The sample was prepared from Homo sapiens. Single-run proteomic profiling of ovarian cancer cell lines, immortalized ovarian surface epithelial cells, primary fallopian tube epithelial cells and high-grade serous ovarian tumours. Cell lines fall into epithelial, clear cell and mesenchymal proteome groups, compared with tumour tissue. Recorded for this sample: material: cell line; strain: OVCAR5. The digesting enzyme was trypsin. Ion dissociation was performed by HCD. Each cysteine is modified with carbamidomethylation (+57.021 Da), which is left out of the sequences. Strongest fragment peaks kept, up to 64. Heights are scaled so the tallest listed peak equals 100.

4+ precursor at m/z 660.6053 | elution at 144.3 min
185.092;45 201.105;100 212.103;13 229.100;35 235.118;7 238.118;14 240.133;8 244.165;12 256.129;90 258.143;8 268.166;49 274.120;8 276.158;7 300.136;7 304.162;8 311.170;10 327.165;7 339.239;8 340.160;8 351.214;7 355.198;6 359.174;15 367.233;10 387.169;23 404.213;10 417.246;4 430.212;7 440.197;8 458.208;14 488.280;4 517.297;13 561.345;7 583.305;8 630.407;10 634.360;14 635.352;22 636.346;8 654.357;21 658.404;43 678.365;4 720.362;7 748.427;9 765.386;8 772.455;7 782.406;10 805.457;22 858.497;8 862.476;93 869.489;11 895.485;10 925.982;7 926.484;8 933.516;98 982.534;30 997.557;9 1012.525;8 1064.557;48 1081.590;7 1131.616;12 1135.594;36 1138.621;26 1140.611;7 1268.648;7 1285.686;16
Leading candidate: PMPPRPPLPNQQFGVSLQHLQEK at M+1 (90%)
Formula: C119H188N34O32S; Monoisotopic mass: 2637.3850 Da; Matched intensity: 36%; Bond coverage: 11 of 22; Source protein: Rho GTPase-activating protein 1 (ARHGAP1, Q07960); Protein's organism: Homo sapiens; Observed mass: 2638.392 Da (M+1 peak)
Explained peaks: 276.16 y2, 404.21 y3, 517.30 y4, 654.36 y5, 782.41 y6, 895.49 y7, 982.53 y8, 1081.59 y9, 1138.62 y10, 1285.69 y11, 229.10 b2, 258.14 y2-18, 636.35 y5-18, 765.39 y6-17, 1064.56 y9-17, 1268.65 y11-17, 201.11 a2, 340.16 int PNQ, 351.21 int PPR, 561.35 int PRPPL, 658.40 int PPRPPL